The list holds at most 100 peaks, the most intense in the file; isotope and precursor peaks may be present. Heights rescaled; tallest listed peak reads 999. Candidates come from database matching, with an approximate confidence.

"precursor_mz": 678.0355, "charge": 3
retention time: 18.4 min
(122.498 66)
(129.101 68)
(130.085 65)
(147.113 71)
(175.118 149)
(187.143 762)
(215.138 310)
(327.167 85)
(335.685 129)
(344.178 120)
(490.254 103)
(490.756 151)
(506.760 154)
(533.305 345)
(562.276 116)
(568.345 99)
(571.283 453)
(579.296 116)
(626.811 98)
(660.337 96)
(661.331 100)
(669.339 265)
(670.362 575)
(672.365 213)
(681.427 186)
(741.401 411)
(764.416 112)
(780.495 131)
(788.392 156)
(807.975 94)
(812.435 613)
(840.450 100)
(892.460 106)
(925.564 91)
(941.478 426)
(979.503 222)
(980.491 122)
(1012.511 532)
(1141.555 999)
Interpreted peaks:
ion	m/z
y1 +K	147.11
y5	579.30
y7 +GK	764.42
y10 +SGA	979.50
y10++	490.25
b5	568.35
b6 +I	681.43
b7 +V	780.50
y1-H2O	129.10
y1-NH3	130.09
y5-NH3	562.28
parent-NH3+++	672.37
Peptide: KPQTIIVSGESGAGKTETTK
Confidence: probable, 90%
Alternative assignments: n/a
Elemental formula: C86H150N24O32
Precursor mass error: -0.1 ppm
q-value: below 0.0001
Probable co-eluting peptide: TIEAEAAHGTVTR (2+), giving y1 175.12, b2 215.14, b3 344.18, y5 533.31, y6 670.36, y7 741.40, y8 812.44, y9 941.48, y10 1012.51, y11 1141.56

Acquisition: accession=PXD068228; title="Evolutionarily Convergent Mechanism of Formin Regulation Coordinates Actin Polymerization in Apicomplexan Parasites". The sample was obtained from Toxoplasma gondii ME49. Proteins were cut into peptides with trypsin. Instrument | Orbitrap Eclipse.